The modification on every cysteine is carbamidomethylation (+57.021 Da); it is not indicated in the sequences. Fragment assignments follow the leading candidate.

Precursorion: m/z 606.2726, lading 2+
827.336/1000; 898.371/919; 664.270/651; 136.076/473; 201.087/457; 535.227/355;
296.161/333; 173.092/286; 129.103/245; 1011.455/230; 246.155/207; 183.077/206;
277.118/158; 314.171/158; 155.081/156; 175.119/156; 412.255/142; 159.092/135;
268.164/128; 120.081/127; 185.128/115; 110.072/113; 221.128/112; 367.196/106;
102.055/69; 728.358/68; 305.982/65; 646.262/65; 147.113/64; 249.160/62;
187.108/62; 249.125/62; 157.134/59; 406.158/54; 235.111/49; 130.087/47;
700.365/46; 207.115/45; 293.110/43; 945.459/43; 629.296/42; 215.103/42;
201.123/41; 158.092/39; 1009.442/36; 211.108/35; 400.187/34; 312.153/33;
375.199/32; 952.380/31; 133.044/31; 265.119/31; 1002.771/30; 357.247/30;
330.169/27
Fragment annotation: a1 = 102.055 | imm. C(cam) = 133.044 | imm. Y = 136.076 | AL-CO internal = 157.134 | y1-NH3 = 158.092 | a2 = 173.092 | y1 = 175.119 | b2-H2O = 183.077 | AL internal = 185.128 | b2 = 201.087 | y2 = 246.155 | b3-H2O = 296.161 | b3 = 314.171 | b4-H2O = 367.196 | y3 = 375.199 | y4 = 535.227 | y5-H2O = 646.262 | y5 = 664.270 | y6 = 827.336 | y7 = 898.371 | y8 = 1011.455
Match: EALAYECEAR
Conf.: confident
Other contenders: -
Formula: C50H78N14O19S | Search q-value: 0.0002 | Species: Clostridioides difficile | Residues the ladder does not order: E1-A2

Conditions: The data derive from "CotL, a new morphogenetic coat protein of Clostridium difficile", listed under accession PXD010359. This one is from Clostridioides difficile 630. Protease: trypsin. How were the spectra acquired? On Q Exactive HF, using HCD.